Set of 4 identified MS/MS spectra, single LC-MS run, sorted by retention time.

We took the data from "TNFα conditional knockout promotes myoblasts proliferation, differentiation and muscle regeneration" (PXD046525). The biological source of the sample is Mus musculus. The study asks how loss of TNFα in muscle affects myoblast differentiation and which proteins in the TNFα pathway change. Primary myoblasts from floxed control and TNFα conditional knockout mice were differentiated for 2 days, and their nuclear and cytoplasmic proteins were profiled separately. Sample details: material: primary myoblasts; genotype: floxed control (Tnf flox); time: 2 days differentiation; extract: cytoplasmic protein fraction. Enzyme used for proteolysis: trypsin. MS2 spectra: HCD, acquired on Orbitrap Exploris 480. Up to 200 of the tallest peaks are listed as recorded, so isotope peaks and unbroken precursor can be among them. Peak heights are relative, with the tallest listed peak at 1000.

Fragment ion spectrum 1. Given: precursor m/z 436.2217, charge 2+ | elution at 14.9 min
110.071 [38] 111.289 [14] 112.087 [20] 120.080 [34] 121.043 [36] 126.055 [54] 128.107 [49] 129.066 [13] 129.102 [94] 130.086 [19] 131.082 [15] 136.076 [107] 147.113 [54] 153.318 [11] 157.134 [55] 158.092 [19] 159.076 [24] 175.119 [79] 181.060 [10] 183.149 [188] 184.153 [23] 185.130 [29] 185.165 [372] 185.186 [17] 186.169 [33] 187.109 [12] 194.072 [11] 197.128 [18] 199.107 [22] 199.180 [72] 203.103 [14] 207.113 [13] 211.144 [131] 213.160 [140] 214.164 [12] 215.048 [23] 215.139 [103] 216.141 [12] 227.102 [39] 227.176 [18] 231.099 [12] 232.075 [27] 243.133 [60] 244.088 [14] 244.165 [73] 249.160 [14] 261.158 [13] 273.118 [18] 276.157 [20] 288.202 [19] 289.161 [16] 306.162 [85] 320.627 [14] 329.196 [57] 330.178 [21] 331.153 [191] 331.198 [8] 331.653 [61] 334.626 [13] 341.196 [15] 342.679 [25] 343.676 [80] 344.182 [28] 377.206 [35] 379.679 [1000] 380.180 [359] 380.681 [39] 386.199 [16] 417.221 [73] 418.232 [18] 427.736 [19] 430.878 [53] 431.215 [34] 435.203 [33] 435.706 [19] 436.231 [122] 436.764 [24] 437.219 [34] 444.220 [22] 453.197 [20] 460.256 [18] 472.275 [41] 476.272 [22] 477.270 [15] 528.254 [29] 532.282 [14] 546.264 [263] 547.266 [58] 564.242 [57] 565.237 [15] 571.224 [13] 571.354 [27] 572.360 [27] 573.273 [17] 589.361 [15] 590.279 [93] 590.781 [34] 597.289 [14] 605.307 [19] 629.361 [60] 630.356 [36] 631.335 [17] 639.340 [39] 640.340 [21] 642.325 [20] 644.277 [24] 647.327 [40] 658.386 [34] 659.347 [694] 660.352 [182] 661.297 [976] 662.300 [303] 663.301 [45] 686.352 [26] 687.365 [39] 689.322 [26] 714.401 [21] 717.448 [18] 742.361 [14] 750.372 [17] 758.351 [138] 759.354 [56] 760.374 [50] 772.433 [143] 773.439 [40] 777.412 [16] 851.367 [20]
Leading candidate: IPPEEMR, probability 95%
Modified residues: none | Elemental formula: C37H62N10O12S | Share of listed intensity explained: 44% | Stretches of unproven order: none
Labelled peaks:
379.679: y6^2
661.297: y5
380.180: y6^2 isotope
662.300: y5 isotope
331.153: y5^2
183.149: a2
758.351: y6
211.144: b2
306.162: y2
175.119: y1
331.653: y5^2 isotope
564.242: y4
759.354: y6 isotope
663.301: y5 2nd isotope
380.681: y6^2 2nd isotope
227.102: PE internal
644.277: y5-17
184.153: a2 isotope
199.107: PE-28 internal
112.087: imm(R-17)
453.197: PPEE internal
158.092: y1-17

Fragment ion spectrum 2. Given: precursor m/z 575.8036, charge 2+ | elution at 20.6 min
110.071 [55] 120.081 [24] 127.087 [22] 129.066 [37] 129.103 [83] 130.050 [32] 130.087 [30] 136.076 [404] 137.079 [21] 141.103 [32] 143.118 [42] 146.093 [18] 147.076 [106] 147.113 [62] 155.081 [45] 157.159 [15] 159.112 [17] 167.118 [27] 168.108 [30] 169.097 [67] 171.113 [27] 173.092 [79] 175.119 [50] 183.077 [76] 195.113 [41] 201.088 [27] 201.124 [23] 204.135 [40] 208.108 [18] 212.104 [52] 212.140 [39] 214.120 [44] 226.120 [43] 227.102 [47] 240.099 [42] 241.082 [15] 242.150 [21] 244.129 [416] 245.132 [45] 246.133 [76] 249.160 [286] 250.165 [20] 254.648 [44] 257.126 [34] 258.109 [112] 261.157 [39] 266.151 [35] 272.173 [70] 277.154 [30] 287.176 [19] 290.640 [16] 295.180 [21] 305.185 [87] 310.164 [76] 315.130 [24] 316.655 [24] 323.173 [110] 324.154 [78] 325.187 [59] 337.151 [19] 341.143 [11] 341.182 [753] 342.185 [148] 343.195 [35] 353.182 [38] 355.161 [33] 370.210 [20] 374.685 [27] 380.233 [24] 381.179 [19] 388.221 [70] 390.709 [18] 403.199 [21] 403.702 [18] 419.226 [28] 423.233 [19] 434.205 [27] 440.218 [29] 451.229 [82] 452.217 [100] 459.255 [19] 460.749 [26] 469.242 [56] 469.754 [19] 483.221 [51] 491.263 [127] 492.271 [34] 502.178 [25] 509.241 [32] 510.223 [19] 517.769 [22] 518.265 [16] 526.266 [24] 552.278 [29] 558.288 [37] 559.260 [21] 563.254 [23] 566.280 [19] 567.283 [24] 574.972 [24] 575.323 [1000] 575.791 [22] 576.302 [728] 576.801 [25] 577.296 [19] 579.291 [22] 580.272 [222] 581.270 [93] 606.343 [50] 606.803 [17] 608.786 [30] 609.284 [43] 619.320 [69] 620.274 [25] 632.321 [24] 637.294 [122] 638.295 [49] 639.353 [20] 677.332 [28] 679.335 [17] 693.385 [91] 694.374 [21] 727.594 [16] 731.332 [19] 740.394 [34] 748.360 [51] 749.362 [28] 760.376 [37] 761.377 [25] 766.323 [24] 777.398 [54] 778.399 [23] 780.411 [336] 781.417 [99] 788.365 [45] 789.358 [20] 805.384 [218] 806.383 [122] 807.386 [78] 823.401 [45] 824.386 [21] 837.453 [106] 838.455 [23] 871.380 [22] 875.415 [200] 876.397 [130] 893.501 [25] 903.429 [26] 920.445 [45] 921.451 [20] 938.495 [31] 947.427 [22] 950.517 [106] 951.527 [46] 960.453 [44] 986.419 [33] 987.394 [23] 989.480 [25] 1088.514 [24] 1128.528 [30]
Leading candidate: EAGLSSSTITGK, probability 99%
Modified residues: none | Elemental formula: C47H83N13O20 | Share of listed intensity explained: 14% | Protein: Calmodulin-regulated spectrin-associated protein 1 (Camsap1, A2AHC3) | Protein's organism: Mus musculus | Stretches of unproven order: E1-A2, S7-I9
Labelled peaks:
780.411: y8
258.109: b3
950.517: y10
781.417: y8 isotope
693.385: y7
305.185: y3
129.103: y1-18
173.092: a2
183.077: b2-18
147.113: y1
606.343: y6
951.527: y10 isotope
240.099: b3-18
204.135: y2
353.182: b4-18
130.087: y1-17
440.218: b5-18
201.088: b2
893.501: y9
567.283: parent-17^2
287.176: y3-18
390.709: y8^2

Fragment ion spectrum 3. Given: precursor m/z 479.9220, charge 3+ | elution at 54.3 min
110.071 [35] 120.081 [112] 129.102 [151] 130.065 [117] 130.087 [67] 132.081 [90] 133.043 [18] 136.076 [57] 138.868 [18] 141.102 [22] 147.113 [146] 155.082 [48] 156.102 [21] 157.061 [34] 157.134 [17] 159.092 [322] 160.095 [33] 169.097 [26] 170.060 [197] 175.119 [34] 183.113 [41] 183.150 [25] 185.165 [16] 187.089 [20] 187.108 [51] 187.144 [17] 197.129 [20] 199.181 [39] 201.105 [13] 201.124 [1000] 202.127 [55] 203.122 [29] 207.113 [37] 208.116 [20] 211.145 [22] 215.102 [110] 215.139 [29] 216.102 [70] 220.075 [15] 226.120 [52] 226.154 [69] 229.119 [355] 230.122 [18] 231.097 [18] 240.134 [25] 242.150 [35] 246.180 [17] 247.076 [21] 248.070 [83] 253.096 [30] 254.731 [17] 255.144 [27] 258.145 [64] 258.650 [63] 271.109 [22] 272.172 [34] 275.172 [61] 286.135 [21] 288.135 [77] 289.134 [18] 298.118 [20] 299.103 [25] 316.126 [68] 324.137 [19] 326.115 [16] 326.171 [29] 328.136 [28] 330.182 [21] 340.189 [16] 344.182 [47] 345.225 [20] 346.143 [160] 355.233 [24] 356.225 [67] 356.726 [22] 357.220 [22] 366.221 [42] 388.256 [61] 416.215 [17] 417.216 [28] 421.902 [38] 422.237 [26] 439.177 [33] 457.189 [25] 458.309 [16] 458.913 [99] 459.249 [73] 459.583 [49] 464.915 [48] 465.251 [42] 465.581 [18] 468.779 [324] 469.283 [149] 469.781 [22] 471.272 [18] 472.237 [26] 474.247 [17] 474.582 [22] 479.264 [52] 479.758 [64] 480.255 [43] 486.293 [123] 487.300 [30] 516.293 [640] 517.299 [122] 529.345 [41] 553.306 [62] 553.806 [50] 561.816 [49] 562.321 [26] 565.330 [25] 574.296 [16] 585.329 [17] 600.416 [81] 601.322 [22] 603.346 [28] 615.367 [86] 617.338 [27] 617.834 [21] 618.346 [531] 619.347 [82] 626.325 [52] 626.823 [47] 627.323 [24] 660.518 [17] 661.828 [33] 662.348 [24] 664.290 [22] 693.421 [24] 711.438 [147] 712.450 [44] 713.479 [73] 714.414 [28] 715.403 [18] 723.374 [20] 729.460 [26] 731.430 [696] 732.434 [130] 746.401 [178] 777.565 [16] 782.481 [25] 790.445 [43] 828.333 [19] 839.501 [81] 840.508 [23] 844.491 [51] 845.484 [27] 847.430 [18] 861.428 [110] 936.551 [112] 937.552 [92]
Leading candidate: WEWPGAPKPLEK, probability 99%
Modified residues: none | Elemental formula: C70H100N16O17 | Share of listed intensity explained: 24% | Protein: FHF complex subunit HOOK interacting protein 2A (Fhip2a, Q8CDM8) | Protein's organism: Mus musculus | Stretches of unproven order: W1-E2, P7-K8, P9-E11
Labelled peaks:
468.779: y9^2
159.092: imm(W)
129.102: y1-18
469.283: y9^2 isotope
711.438: y6
147.113: y1
486.293: y4
936.551: y9
937.552: y9 isotope
839.501: y8
288.135: a2
316.126: b2
356.225: y6^2
130.087: y1-17
258.145: y2-18
553.306: y10-17^2
226.120: PGA internal
553.806: y10-17^2 isotope
561.816: y10^2
160.095: imm(W) isotope
487.300: y4 isotope
617.338: y11-18^2
562.321: y10^2 isotope
782.481: y7
693.421: y6-18
840.508: y8 isotope
469.781: y9^2 2nd isotope
474.582: parent-17^3 isotope
356.726: y6^2 isotope
298.118: b2-18
474.247: parent-17^3
340.189: PLE internal

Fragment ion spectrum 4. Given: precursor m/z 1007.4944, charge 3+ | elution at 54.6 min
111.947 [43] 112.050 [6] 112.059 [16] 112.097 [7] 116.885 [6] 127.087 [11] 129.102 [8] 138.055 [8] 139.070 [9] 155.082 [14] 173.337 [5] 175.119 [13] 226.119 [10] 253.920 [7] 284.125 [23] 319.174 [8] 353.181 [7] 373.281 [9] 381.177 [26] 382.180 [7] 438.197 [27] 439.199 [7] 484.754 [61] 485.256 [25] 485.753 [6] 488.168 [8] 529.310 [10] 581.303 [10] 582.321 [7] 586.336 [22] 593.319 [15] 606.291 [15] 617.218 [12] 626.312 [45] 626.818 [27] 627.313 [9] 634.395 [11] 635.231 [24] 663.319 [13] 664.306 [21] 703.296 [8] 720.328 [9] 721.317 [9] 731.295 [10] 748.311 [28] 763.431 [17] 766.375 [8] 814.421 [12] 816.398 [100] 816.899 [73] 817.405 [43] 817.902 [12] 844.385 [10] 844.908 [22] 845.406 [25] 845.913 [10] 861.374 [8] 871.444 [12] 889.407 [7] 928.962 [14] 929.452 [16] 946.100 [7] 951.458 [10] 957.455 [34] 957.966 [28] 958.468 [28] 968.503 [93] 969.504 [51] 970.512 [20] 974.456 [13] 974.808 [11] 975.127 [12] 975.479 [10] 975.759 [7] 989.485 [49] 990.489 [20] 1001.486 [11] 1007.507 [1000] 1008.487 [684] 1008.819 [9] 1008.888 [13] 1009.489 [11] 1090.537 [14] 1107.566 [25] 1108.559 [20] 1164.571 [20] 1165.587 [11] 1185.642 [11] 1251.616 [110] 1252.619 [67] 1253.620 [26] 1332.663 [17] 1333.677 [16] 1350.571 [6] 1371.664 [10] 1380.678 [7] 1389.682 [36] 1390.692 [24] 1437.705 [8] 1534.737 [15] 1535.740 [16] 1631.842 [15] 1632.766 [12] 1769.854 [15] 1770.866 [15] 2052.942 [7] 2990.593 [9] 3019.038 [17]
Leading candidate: GPQGLQGQQGGVGPAGPPGEPGEPGPMGPIGSR, probability 99%
Modified residues: none | Elemental formula: C128H202N40O43S | Share of listed intensity explained: 36% | Protein: Collagen alpha-2(V) chain (Col5a2, Q3U962) | Protein's organism: Mus musculus | Stretches of unproven order: G1-P2, Q3-Q6, G7-Q8, Q9-G10, G11-V12, P14-A15, P21-E23, P26-M27, P29-I30, G31-S32
Labelled peaks:
1251.616: y13
816.398: y17^2
968.503: y10
816.899: y17^2 isotope
1252.619: y13 isotope
484.754: y10^2
969.504: y10 isotope
626.312: y13^2
817.405: y17^2 2nd isotope
1389.682: b16
957.455: y21^2
626.818: y13^2 isotope
438.197: PGEPG internal
381.177: PPGE internal
1253.620: y13 2nd isotope
485.256: y10^2 isotope
1107.566: b12
845.406: y18^2 isotope
1390.692: b16 isotope
284.125: PGE internal
844.908: y18^2
586.336: y6
1164.571: b13
970.512: y10 2nd isotope
1332.663: b15
1333.677: b15 isotope
1535.740: y16 isotope
1534.737: y16
1770.866: b20 isotope
1769.854: b20
155.082: b2
928.962: y20^2
1090.537: b12-17
175.119: y1
871.444: y9
814.421: y8
817.902: y17^2 3rd isotope
1001.486: parent-18^3
127.087: a2
845.913: y18^2 2nd isotope
951.458: b10
529.310: y5
581.303: b6
226.119: PQ internal
1371.664: b16-18
627.313: y13^2 2nd isotope
319.174: y3
1437.705: y15
766.375: b8
2052.942: b23
382.180: PPGE internal isotope
439.199: PGEPG internal isotope
1380.678: y14
485.753: y10^2 2nd isotope